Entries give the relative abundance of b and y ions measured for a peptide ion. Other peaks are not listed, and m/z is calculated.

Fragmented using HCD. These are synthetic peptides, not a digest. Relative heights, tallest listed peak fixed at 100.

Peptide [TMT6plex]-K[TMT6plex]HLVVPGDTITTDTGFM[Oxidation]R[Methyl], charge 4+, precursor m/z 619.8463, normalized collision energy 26
189.135 2 y1
321.157 2 y5 2+
336.170 2 y2
419.289 1 b3 2+
429.195 4 y7 2+
435.608 3 b8 3+
468.823 5 b4 2+
469.290 23 b9 3+
479.719 9 y8 2+
483.238 4 y3
506.985 2 b10 3+
518.358 34 b5 2+
536.261 1 y9 2+
540.260 19 y4
540.668 27 b11 3+
595.395 1 b7 2+
612.693 1 b13 3+
641.308 19 y5
646.375 6 b14 3+
652.908 25 b8 2+
703.432 100 b9 2+
756.334 25 y6
759.974 41 b10 2+
810.498 8 b11 2+
857.382 21 y7
918.535 2 b13 2+
958.430 28 y8
1035.708 3 b5

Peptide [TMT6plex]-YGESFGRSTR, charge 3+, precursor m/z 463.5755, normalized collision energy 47
175.119 100 y1
276.167 19 y2
288.664 5 y5 2+
362.198 7 y6 2+
363.199 49 y3
393.234 57 b1
405.714 18 y7 2+
450.255 88 b2
470.236 2 y8 2+
498.746 11 y9 2+
513.764 3 b7 2+
576.321 2 y5
579.298 74 b3
607.804 2 b9 2+
666.330 24 b4

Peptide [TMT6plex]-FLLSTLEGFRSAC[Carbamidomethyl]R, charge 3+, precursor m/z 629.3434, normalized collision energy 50
175.119 46 y1
247.113 1 y4 2+
325.164 1 y5 2+
335.150 6 y2
377.239 99 b1
406.187 8 y3
427.208 10 y7 2+
490.323 100 b2
493.219 27 y4
603.407 41 b3
642.312 1 y11 2+
690.439 22 b4

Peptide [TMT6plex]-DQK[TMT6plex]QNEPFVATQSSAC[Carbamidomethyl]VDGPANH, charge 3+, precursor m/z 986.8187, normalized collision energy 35
156.077 100 y1
270.120 54 y2
345.197 44 b1
415.760 8 b3 2+
438.210 29 y4
473.256 8 b2
479.790 13 b4 2+
495.231 79 y5
536.811 38 b5 2+
601.333 100 b6 2+
610.258 17 y6
649.859 46 b7 2+
723.393 74 b8 2+
772.927 45 b9 2+
808.446 25 b10 2+
830.514 7 b3
858.970 10 b11 2+
869.357 4 y8
922.999 4 b12 2+
940.394 2 y9
958.572 6 b4
966.515 4 b13 2+
1010.031 2 b14 2+
1027.426 3 y10
1045.550 6 b15 2+
1072.615 10 b5
1114.458 4 y11
1125.565 1 b16 2+
1201.658 18 b6
1232.613 1 b18 2+
1343.564 2 y13
1414.602 2 y14
1445.779 4 b8
1544.847 4 b9
1615.884 3 b10

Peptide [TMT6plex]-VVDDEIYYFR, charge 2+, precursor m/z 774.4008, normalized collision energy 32
175.119 77 y1
322.187 13 y2
329.239 100 b1
428.307 34 b2
485.251 15 y3
543.334 89 b3
648.314 16 y4
658.361 98 b4
761.398 40 y5
787.404 81 b5
890.441 92 y6
900.488 96 b6
1005.468 100 y7
1063.551 78 b7
1120.495 48 y8
1219.563 98 y9
1226.614 37 b8
1373.683 31 b9

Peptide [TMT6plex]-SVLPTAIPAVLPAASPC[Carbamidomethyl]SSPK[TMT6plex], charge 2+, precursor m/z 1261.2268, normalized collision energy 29
317.202 6 b1
376.276 11 y1
416.271 21 b2
473.328 29 y2
529.355 61 b3
560.361 5 y3
615.821 2 y10 2+
626.407 3 b4
647.393 4 y4
727.455 8 b5
798.492 43 b6
805.942 2 y14 2+
807.423 2 y5
904.476 26 y6
911.576 100 b7
991.508 12 y7
997.053 2 y18 2+
1062.545 7 y8
1079.666 4 b9
1133.582 2 y9
1178.735 15 b10
1230.635 54 y10
1291.819 24 b11
1343.719 17 y11
1442.787 4 y12
1530.946 3 b14
1610.877 61 y14
1617.978 3 b15
1723.961 6 y15
1993.099 8 y18